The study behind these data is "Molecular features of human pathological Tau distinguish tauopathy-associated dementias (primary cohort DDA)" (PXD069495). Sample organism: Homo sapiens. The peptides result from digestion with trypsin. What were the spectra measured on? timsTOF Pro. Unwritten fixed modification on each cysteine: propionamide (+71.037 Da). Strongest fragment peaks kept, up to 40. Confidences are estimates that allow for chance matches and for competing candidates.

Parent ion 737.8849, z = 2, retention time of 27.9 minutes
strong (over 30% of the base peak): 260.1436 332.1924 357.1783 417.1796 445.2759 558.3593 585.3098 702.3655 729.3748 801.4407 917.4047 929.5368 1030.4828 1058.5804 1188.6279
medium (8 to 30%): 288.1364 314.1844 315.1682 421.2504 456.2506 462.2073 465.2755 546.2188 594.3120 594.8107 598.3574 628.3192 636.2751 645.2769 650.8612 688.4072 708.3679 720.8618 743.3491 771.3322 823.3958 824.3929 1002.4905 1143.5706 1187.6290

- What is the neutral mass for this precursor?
  The value is 1473.755 Da, the product of (m/z − 1.00728) and 2.

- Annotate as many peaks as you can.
  332.1924 = y3 +QGK; 445.2759 = y4 +L; 558.3593 = y5 +I; 801.4407 = y7 +NE; 929.5368 = y8 +K; 465.2755 = y8++; 1058.5804 = y9 +E; 1187.6290 = y10 +E; 594.3120 = y10++; 650.8612 = y11++ +L; 288.1364 = b2 +CL; 417.1796 = b3 +E; 546.2188 = b4 +E; 917.4047 = b7 +KNE; 1030.4828 = b8 +I; 1143.5706 = b9 +L; 315.1682 = y3-NH3; 585.3098 = y10-H2O++; 771.3322 = b6-NH3; 260.1436 = a2; 1002.4905 = a8; 729.3748 = p-NH3++; 357.1783 = internal NEI; 594.8107 = y10++ isotope; 1188.6279 = y10 isotope

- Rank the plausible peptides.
  CLEEKNEILQGK [99%]

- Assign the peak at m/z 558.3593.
  At m/z 558.3593 the ion is y5, which denotes the last 5 residues (ILQGK), charge 1+.

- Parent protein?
  Nuclear mitotic apparatus protein 1 (NUMA1, Q14980), residues 375 to 386.

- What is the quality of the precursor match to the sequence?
  The error is +3.7 ppm, given a calculated m/z of 737.8821.